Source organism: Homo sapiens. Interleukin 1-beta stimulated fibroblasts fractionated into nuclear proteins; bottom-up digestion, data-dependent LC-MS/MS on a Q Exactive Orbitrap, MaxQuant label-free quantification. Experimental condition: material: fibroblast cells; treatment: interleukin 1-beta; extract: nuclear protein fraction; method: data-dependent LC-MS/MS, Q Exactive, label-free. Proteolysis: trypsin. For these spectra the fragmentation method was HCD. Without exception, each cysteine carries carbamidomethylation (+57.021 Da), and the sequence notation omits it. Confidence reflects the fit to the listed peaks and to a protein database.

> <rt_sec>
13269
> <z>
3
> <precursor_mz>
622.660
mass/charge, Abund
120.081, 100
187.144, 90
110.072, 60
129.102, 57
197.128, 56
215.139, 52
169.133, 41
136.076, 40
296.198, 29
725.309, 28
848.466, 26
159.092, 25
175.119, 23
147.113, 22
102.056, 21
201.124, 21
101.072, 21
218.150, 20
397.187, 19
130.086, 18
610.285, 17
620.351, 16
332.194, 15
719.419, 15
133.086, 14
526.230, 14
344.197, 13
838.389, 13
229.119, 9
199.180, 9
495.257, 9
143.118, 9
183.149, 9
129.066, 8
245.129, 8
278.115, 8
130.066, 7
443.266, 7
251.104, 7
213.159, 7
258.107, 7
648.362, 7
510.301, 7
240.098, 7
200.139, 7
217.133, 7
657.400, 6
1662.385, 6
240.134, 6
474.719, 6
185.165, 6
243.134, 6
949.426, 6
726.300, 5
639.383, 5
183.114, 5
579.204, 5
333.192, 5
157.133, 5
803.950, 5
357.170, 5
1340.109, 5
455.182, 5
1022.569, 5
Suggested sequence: TLFPVVLEQLDDYNAK selected as M+1 (0.85)
Modified residues: none | Formula: C86H133N19O27 | Monoisotopic mass: 1863.9618 Da | Intensity explained: 66% | Bonds covered: 9 of 15 | Organism: Homo sapiens | Neutral mass: 1864.958 Da (M+1 peak) | Order taken from the database: T1-L2, F3-V6, L7-Q9
Annotated peaks: immonium F (120.081); a2 (187.144); y1-H2O (129.102); b2-H2O (197.128); b2 (215.139); immonium Y (136.076); int. PVV (296.198); y6 (725.309); y1 (147.113); immonium E (102.056); y2-NH3 (201.124); immonium Q (101.072); y2 (218.150); y1-NH3 (130.086); y5 (610.285); y3 (332.194); b3-H2O (344.197); y7 (838.389); int. LD (229.119); y4 (495.257); int. FP (245.129); int. YN (278.115); int. FPVV (443.266); int. VL (213.159); int. EQ (258.107); int. EQ-H2O (240.098); y2-H2O (200.139); int. FP-CO (217.133); b6 (657.400); y8-H2O^2+ (474.719); int. VL-CO (185.165); int. LE (243.134); y8-NH3 (949.426); b6-H2O (639.383)